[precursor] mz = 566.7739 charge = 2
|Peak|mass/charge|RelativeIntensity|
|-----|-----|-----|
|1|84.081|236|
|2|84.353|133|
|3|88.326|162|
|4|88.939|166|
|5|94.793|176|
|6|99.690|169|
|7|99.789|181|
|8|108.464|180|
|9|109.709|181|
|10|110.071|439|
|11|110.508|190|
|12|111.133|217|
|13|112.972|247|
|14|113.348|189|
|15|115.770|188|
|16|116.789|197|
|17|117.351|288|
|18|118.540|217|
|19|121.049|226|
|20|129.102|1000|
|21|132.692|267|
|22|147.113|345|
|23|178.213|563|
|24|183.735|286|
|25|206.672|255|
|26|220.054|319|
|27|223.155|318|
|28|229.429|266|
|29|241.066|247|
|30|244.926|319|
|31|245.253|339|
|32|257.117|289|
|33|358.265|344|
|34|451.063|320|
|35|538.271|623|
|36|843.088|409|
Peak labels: no assignments
Ranking: no peptide assigned
Measured neutral mass: 1131.533 Da

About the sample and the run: The sample was taken from Borreliella burgdorferi. Sample details: run type: fraction series; strain: B31-5A4; extract: total proteome, high pH reversed-phase fractionation; fraction: fraction 11.